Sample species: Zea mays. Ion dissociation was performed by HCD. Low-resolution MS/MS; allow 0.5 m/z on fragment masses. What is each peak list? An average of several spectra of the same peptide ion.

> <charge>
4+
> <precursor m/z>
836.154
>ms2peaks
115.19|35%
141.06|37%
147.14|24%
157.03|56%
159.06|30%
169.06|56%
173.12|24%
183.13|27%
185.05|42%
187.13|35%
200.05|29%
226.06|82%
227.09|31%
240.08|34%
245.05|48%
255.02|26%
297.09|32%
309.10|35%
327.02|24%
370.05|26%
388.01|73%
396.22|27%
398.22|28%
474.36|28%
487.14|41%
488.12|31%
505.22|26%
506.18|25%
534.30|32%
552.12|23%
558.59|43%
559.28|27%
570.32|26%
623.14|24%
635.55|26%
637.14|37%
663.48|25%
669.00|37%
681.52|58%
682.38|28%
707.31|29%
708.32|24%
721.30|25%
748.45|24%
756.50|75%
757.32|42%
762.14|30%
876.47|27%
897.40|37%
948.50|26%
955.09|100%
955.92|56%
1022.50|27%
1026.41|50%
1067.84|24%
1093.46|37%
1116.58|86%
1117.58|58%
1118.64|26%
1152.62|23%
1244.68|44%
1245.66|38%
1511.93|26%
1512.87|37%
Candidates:
* [+42.0106]-TEDVQM[+15.9949]NDSEPQ[+0.9840]PAASAPAVGAPALSTLHHLK | about even, 45%
* [+42.0106]-TEDVQM[+15.9949]N[+0.9840]DSEPQPAASAPAVGAPALSTLHHLK | less likely, 30%
* [+42.0106]-TEDVQ[+0.9840]M[+15.9949]NDSEPQPAASAPAVGAPALSTLHHLK | less likely, 15%
The peaks do not settle the modification site.
Peak labels (first sequence):
y20++	955.09
y10+	1116.58
y15++	756.50
b3+	388.01
y10+ 13C	1117.58
a2+	245.05
y12+	1244.68
b4+	487.14
y12+ 13C	1245.66
y20+++	637.14
y4+	534.30
b6+	762.14
b7+	876.47
b3-H2O+	370.05
b2-H2O+	255.02
y8+	948.50
y15+	1511.93
y22++	1067.84
y6+	748.45
y12++	623.14
y1+	147.14